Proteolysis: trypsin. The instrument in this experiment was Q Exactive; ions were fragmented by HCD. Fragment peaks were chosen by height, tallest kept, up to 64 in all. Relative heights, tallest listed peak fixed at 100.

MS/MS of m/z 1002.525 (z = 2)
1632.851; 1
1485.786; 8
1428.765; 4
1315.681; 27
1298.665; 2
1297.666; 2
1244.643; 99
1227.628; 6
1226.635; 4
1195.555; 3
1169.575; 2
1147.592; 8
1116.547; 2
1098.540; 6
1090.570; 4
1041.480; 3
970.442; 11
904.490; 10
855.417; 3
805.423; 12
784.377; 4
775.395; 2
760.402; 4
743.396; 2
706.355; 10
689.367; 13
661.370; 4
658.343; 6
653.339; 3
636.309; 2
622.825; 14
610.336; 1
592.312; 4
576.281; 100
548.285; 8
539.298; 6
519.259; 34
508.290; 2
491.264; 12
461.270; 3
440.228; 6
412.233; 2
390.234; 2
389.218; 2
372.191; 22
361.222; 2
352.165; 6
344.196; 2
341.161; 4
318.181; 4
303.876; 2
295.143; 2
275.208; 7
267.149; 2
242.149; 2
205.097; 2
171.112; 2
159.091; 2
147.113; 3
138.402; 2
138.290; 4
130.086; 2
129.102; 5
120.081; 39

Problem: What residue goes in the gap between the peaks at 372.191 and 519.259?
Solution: The separation is 147.068, consistent with phenylalanine (F) at residue mass 147.068.

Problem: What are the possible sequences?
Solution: [Gln->pyro-Glu]-QIFFGLAPGWVVNMADKK [0.99]

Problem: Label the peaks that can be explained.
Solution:
120.08: Imm-F
129.10: y1-18
130.09: y1-17
147.11: y1
159.09: Imm-W
171.11: GL internal
205.10: FG internal
242.15: GLA internal
267.15: FF-28 internal
275.21: y2
295.14: FF internal
318.18: FGL internal
341.16: PGW internal
344.20: a3
352.17: FFG internal
372.19: b3
389.22: FGLA internal
390.23: y3
440.23: PGWV internal
461.27: y4
491.26: a4
519.26: b4
539.30: PGWVV internal
548.29: a5
576.28: b5
592.31: y5
622.83: y11^2
653.34: PGWVVN internal
658.34: y12^2
661.37: a6
689.37: b6
706.36: y6
743.40: y14^2
760.40: b7
805.42: y7
904.49: y8
1090.57: y9
1147.59: y10
1226.64: y11-18
1227.63: y11-17
1244.64: y11
1297.67: y12-18
1298.67: y12-17
1315.68: y12
1428.77: y13
1485.79: y14
1632.85: y15

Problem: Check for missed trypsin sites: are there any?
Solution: Uncut after K17; total 1.